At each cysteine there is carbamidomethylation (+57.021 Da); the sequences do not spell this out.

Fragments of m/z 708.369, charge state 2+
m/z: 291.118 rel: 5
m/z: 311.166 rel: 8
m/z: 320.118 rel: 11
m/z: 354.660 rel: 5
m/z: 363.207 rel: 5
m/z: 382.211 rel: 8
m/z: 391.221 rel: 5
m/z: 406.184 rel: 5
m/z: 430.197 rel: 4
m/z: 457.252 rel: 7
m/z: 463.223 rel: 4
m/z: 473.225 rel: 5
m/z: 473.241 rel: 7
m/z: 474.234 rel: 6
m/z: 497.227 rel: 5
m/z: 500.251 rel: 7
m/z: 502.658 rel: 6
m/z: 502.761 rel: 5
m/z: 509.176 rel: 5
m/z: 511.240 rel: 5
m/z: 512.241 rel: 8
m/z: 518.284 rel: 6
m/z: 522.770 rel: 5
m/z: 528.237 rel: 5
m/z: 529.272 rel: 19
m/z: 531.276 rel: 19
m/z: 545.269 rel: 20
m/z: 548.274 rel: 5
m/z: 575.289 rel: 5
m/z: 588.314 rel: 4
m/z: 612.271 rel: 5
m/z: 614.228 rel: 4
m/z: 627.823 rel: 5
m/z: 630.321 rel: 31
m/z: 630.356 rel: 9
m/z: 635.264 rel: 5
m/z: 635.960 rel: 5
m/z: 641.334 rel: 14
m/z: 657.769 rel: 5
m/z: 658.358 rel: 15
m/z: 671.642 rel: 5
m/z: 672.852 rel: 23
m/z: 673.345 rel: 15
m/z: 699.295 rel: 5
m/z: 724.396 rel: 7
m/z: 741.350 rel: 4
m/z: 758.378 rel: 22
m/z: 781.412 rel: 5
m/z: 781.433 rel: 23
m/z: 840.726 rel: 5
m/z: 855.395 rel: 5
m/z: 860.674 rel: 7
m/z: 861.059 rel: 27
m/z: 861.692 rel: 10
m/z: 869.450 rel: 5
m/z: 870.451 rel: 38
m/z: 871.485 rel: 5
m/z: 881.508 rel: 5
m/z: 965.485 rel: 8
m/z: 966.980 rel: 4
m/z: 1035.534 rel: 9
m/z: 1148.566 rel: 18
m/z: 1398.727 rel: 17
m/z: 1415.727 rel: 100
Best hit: APVNYIQTPQER [confident, 99%]
PTMs: none; Calculated monoisotopic mass: 1414.7205 Da; Explained intensity: 51%; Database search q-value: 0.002; Taxon: Caulobacter vibrioides; Observed mass: 1414.723 Da; Peptide ends: one end was not made by the enzyme; Order not shown by the fragments: P2-V3, P9-R12
Peak assignments:
1415.727  parent
870.451  b8-NH3
630.321  y5
672.852  y11++
758.378  y6
545.269  b5
529.272  y4
1148.566  y9
658.358  b6
641.334  b6-NH3
630.356  a6
382.211  b4
512.241  y4-NH3
474.234  internal-PVNY
528.237  b5-NH3
869.450  b8-H2O
741.350  y6-NH3

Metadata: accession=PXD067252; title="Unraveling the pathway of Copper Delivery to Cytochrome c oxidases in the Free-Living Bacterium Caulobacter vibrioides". The sample analysed here came from Caulobacter vibrioides NA1000. Experimental condition: strain: NA1000; material: whole cells. Digestion was done with trypsin. These spectra were measured on timsTOF Pro.